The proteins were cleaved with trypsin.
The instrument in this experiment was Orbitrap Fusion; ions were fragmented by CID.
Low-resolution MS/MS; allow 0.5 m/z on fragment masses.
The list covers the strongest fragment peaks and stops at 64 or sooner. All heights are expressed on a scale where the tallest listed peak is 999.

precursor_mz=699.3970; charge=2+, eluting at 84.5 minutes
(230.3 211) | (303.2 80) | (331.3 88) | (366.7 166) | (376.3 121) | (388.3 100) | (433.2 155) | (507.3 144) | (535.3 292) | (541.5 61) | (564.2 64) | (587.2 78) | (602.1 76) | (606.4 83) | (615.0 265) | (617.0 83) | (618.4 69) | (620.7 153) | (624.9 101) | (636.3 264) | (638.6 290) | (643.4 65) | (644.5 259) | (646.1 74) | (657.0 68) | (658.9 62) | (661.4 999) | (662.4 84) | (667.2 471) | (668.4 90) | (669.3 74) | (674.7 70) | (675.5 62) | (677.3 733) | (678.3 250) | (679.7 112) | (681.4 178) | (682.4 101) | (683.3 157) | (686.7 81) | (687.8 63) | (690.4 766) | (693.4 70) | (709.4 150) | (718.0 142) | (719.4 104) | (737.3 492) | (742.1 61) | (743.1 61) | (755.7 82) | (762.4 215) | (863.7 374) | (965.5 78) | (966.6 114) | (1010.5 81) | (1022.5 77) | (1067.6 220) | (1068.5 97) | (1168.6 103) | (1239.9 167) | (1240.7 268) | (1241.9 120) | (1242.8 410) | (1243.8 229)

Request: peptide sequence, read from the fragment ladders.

From precursor m/z 699.3970 and charge 2+, the neutral mass comes to 1396.779 Da.

Starting from water plus a proton (19.018), the y series reads from the C-terminus:
y1 376.3: +357.3 = K(+229.16)
y2 433.2: +56.9 = G
y3 564.2: +131.0 = M
y4 661.4: +97.2 = P
y5 762.4: +101.0 = T
y6 863.7: +101.3 = T
y7 1010.5: +146.8 = F
y8 1067.6: +57.1 = G
Going from the last y ion to the whole peptide (MH+): 330.2 = T with the terminal +229.16

The b series is read from the N-terminus and starts from a proton (1.007):
b2 388.3: +387.3 = maybe A + S, or G + T, after taking off the terminal +229.16; order not shown
b3 535.3: +147.0 = F
b4 636.3: +101.0 = T
b5 737.3: +101.0 = T
b7 965.5: +228.2 = maybe D + L/I, or E + V, or M + P, or N + N; order not shown
b8 1022.5: +57.0 = G
Last b -> MH+ - H2O (whole peptide): 357.3 = K(+229.16)

[TMT6plex]-TGFTTPMGK[TMT6plex], calculated mass 1396.779 Da, is the peptide that was matched.

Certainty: confident
Interpreted peaks: a1 = 303.2, b1 or y4^2 = 331.3, y1 = 376.3, b2 = 388.3, y2 = 433.2, a3 = 507.3, b3 = 535.3, y3 = 564.2, b4-H2O = 618.4, b4 = 636.3, y4-H2O = 643.4, y4 = 661.4, y4 13C = 662.4, precursor-H2O^2 = 690.4, a5 = 709.4, b5-H2O = 719.4, b5 = 737.3, y5 = 762.4, y6 = 863.7, b7 = 965.5, y7 = 1010.5, b8 = 1022.5, y8 = 1067.6, y8 13C = 1068.5